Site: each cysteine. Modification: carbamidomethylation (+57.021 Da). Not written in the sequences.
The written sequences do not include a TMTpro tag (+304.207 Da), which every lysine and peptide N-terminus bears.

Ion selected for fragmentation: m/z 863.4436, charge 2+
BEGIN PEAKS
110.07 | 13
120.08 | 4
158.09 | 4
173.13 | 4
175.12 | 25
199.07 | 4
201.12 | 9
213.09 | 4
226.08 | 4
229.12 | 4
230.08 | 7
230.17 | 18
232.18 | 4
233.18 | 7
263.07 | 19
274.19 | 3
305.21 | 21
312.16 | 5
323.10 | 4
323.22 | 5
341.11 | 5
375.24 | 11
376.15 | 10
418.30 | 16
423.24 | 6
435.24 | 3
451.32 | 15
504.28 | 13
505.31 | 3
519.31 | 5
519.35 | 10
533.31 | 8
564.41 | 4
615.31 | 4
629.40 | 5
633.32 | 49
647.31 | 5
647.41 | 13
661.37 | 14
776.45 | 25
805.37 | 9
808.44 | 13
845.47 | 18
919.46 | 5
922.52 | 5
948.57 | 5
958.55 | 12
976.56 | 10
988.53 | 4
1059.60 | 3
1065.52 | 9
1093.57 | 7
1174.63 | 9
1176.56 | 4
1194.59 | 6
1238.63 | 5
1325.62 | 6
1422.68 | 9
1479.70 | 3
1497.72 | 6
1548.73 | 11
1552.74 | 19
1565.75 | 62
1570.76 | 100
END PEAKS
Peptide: PMQFLGDEETVR (0.99)
Precursor mass error: -0.1 ppm | Share of listed intensity explained: 27% | Measured neutral mass: 1724.873 Da | Residues the ladder does not order: P1-M2, G6-D7
Peak annotations: 175.12 y1; 274.19 y2; 375.24 y3; 504.28 y4; 633.32 y5; 805.37 y7; 1065.52 y9; 533.31 b2; 661.37 b3; 808.44 b4; 1093.57 b7; 158.09 y1-NH3; 615.31 y5-H2O; 1176.56 y10-NH3; 505.31 a2; 120.08 F immonium; 305.21 intact tag

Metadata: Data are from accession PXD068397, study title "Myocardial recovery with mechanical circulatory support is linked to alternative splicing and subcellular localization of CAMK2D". The analysed material came from Homo sapiens. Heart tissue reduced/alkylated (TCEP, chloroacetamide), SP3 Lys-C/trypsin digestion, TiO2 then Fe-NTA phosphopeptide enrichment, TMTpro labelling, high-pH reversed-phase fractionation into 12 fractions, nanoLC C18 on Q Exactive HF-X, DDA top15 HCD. The proteins were cleaved with trypsin. The peptides were measured on Q Exactive HF-X. Multiply charged fragments may be listed at their singly charged m/z, since the data were charge-deconvoluted.